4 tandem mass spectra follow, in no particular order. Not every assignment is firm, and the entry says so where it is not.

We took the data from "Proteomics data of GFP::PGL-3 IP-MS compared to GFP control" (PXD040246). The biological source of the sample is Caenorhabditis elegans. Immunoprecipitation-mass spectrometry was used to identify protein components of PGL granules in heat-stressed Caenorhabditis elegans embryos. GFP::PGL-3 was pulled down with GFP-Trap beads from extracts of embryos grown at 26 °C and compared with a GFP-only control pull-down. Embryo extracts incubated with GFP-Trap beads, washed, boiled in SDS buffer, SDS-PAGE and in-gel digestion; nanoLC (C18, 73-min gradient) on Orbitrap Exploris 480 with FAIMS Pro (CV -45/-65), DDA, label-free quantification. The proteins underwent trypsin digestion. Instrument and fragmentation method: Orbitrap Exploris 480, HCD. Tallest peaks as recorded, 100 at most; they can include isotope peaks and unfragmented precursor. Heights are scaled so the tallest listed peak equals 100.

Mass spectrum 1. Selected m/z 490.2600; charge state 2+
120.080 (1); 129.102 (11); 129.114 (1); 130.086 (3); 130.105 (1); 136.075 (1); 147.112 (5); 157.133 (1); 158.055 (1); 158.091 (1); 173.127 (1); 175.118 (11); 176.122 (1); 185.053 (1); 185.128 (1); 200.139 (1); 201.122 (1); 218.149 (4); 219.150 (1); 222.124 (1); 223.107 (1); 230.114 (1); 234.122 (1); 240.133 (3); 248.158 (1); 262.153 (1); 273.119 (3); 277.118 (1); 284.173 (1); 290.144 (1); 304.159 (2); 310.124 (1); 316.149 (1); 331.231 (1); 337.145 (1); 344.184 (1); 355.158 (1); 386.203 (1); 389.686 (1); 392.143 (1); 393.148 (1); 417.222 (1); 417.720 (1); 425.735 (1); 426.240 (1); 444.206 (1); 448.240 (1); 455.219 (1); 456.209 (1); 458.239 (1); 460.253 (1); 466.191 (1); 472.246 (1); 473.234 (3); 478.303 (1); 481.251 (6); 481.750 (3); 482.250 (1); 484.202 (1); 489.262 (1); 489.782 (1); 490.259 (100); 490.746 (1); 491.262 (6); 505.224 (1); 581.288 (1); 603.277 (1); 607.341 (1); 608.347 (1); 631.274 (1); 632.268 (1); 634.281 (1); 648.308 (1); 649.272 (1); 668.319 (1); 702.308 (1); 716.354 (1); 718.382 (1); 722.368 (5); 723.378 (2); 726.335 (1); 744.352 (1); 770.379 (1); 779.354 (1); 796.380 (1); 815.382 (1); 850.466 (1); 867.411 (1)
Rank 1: EKDEFLAK, probability 0.99
Matched peaks:
m/z 120.08: imm F
m/z 129.10: y1-H2O
m/z 130.09: y1-NH3
m/z 130.11: y1-H2O M+1
m/z 147.11: y1
m/z 200.14: y2-H2O
m/z 201.12: y2-NH3
m/z 218.15: y2
m/z 219.15: y2 M+1
m/z 240.13: b2-H2O
m/z 331.23: y3
m/z 355.16: b3-H2O
m/z 392.14: int(DEF)
m/z 393.15: int(DEF) M+1
m/z 417.22: y7-NH3^2
m/z 417.72: y7-NH3^2 M+1
m/z 425.74: y7^2
m/z 426.24: y7^2 M+1
m/z 478.30: y4
m/z 481.25: prec-H2O^2
m/z 481.75: prec-H2O^2 M+1
m/z 482.25: prec-H2O^2 M+2
m/z 484.20: b4-H2O
m/z 490.26: prec^2
m/z 505.22: int(DEFL)
m/z 607.34: y5
m/z 608.35: y5 M+1
m/z 631.27: b5-H2O
m/z 722.37: y6
m/z 723.38: y6 M+1
m/z 744.35: b6-H2O
m/z 815.38: b7-H2O
m/z 850.47: y7

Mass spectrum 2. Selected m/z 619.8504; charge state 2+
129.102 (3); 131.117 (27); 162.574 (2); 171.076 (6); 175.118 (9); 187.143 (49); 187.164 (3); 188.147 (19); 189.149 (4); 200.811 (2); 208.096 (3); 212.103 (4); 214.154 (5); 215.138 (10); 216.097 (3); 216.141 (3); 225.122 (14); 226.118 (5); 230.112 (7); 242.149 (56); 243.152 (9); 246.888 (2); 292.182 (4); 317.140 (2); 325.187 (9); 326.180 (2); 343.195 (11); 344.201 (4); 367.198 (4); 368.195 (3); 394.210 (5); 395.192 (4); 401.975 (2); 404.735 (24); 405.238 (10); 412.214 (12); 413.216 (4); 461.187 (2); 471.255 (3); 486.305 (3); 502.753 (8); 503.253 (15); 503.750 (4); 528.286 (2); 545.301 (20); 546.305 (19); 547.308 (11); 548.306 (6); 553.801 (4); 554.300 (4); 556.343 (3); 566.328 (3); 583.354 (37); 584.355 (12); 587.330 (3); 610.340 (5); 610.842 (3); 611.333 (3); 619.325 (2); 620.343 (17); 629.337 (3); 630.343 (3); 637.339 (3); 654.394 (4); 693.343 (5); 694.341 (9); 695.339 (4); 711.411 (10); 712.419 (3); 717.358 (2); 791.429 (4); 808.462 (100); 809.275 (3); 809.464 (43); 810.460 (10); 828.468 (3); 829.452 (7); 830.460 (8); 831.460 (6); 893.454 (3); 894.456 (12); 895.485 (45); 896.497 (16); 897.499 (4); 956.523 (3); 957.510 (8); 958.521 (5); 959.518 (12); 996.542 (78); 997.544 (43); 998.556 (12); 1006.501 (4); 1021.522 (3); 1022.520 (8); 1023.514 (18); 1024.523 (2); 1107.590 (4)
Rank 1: no reliable match

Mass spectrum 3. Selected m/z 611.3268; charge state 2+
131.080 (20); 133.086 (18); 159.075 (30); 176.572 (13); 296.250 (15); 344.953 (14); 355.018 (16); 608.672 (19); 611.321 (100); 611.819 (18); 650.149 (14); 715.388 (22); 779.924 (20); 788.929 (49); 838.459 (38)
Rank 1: GTPQYSTRRR, probability 0.60
Matched peaks:
m/z 131.08: a2
m/z 159.08: b2
m/z 611.32: prec^2
m/z 611.82: prec^2 M+1
m/z 838.46: y6

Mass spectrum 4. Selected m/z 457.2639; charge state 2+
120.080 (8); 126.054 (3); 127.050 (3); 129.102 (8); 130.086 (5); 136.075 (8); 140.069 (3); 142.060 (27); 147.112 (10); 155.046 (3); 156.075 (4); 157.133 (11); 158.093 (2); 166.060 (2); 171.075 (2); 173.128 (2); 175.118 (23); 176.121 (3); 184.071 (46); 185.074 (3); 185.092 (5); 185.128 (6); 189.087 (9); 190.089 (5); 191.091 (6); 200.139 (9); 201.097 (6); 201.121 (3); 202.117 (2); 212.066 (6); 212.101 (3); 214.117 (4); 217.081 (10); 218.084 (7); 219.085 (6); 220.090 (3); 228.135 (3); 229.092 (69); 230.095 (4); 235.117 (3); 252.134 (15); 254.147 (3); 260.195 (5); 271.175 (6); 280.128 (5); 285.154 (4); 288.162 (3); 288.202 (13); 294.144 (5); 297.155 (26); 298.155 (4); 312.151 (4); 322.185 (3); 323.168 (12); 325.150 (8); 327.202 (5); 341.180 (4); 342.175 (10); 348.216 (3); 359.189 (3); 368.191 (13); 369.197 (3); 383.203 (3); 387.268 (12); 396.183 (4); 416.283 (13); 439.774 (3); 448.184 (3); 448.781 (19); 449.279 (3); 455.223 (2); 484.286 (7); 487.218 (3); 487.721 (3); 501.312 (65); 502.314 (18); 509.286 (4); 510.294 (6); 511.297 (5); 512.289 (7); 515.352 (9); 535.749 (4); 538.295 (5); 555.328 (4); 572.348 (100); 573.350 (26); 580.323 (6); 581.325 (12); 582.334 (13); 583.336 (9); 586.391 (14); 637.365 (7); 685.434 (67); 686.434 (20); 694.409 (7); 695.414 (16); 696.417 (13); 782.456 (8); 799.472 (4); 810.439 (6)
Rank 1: NNLAAAIAR, probability 0.85
Matched peaks:
m/z 157.13: int(LA-CO)
m/z 158.09: y1-NH3
m/z 175.12: y1
m/z 176.12: y1 M+1
m/z 185.13: int(LA)
m/z 200.14: int(NL-CO)
m/z 201.10: a2
m/z 212.07: b2-NH3
m/z 214.12: int(AAA)
m/z 228.14: int(NL)
m/z 229.09: b2
m/z 230.10: b2 M+1
m/z 325.15: b3-NH3
m/z 327.20: int(LAAA)
m/z 342.18: b3
m/z 396.18: b4-NH3
m/z 484.29: y5-NH3
m/z 501.31: y5
m/z 502.31: y5 M+1
m/z 572.35: y6
m/z 573.35: y6 M+1
m/z 685.43: y7
m/z 686.43: y7 M+1
m/z 799.47: y8